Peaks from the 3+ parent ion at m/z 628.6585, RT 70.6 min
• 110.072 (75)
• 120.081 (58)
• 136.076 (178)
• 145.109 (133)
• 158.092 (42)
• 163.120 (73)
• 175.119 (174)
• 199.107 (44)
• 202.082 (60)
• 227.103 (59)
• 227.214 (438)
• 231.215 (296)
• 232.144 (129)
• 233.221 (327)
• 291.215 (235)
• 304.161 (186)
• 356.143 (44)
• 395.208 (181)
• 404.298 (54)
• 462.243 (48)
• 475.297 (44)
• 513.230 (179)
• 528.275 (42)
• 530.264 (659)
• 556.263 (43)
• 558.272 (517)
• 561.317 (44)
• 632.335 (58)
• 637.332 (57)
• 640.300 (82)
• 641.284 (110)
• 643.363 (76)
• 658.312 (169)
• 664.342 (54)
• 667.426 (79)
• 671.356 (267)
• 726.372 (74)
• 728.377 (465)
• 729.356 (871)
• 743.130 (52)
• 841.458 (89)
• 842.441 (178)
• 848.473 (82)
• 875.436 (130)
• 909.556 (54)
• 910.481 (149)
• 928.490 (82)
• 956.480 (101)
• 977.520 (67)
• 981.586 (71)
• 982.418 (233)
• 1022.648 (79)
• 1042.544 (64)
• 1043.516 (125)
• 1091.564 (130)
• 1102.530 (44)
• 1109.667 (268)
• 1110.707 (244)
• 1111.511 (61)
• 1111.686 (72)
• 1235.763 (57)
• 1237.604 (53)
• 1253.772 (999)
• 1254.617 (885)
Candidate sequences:
  [iTRAQ4plex]-SYYLGLSNIAQPEER 0.99
Modified residues: an iTRAQ 4-plex tag on the N-terminus | Chemical formula: C81[13C]3H130N21[15N]O27 | Calculated monoisotopic mass: 1882.9547 Da | Explained intensity: 48%
Assigned peaks: immonium Y (136.076), tag ion (145.109), y1-17 (158.092), y1 (175.119), int PE-28 (199.107), int SN (202.082), int PE (227.103), b1 (232.144), y2 (304.161), b2 (395.208), y4-17 (513.230), y4 (530.264), b3 (558.272), y5-18 (640.300), y5-17 (641.284), a4 (643.363), y5 (658.312), b4 (671.356), b5 (728.377), y6 (729.356), b6 (841.458), y7 (842.441), b7-18 (910.481), b7 (928.490), y8 (956.480), b8 (1042.544), y9 (1043.516)

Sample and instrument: The sample was sourced from Neisseria gonorrhoeae. The study compares the whole-cell proteomes of three extended-spectrum cephalosporin-resistant Neisseria gonorrhoeae clinical isolates with the susceptible reference strain ATCC 49226 to explore resistance mechanisms. All four strains were labelled with iTRAQ 4plex, mixed, and fractionated by high-pH reversed-phase chromatography before low-pH nano-LC-MS/MS. Cells grown 20 h on GC agar, lysed in urea/SDS with sonication, reduced, alkylated, acetone-precipitated, trypsin-digested, iTRAQ 4plex labelled and pooled; high-pH RP fractionation into 12 fractions; nano-LC C18 on Q Exactive. Sample conditions: material: cells; medium: GC agar; time: 20 h growth; extract: whole-cell lysate, tryptic peptides; itraq channels: reference strain ATCC 49226 (114) and three cephalosporin-resistant clinical isolates (115, 116, 117). The protease used was trypsin. Source instrument: Q Exactive.